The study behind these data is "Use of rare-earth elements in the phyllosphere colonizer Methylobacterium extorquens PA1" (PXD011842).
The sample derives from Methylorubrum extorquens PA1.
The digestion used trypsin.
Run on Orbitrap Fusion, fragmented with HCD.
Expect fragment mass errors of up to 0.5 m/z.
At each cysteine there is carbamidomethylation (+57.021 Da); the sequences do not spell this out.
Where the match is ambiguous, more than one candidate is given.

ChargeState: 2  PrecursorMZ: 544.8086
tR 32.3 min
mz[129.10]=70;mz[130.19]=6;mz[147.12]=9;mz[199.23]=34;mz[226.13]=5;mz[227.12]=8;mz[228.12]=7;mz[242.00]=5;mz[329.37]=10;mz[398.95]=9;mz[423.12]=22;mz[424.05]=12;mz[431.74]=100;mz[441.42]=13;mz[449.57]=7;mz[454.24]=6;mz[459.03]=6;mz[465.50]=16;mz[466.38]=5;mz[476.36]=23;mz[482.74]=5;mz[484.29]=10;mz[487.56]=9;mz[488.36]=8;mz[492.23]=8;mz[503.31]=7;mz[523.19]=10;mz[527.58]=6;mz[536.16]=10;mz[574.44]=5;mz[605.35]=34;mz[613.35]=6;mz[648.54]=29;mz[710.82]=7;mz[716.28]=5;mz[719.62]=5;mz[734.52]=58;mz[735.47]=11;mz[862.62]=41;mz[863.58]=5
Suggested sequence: LIKEEFPGR
Probability correct: 99%
Modifications: none
Elemental formula: C50H81N13O14
Calculated mass: 1087.6026 Da
Explained intensity: 54%
Cleavages seen: 5 of 8
Order not fixed by the main ion series: P7-R9
Ions assigned: 199.23 [a2], 227.12 [b2], 329.37 [y3], 431.74 [y7++], 476.36 [y4], 484.29 [b4], 536.16 [p-H2O++], 605.35 [y5], 613.35 [b5], 716.28 [y6-H2O], 734.52 [y6], 735.47 [y6 M+1], 862.62 [y7], 863.58 [y7 M+1]